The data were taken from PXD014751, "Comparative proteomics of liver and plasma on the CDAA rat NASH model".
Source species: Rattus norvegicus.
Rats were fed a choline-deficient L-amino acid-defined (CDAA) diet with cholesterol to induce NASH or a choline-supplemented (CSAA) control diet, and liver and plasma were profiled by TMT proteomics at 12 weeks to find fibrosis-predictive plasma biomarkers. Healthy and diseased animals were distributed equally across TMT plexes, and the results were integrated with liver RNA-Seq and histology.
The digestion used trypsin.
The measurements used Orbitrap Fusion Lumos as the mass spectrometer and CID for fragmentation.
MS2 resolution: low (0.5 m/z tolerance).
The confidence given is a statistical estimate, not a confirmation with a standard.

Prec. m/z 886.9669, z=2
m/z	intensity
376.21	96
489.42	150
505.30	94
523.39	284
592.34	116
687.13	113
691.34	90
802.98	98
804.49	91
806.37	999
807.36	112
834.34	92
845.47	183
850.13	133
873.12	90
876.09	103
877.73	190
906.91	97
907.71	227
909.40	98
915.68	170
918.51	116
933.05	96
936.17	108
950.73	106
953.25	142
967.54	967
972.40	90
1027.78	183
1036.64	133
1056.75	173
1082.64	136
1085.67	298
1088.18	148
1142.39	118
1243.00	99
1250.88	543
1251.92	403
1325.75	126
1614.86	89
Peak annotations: 523.39 [y2 +K[TMT6plex]F] | 967.54 [y6] | 1082.64 [y7 +D] | 1325.75 [y10 +GSV] | 505.30 [b3 +[TMT6plex]-FAG] | 592.34 [b4 +S] | 691.34 [b5 +V] | 806.37 [b6 +D] | 804.49 [b11++] | 807.36 [b6 M+1]
Best match: [TMT6plex]-FAGSVDPTMDK[TMT6plex]F 0.99
Intensity explained: 39%; Bond coverage: 7 of 11; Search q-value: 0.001; Neutral mass: 1771.919 Da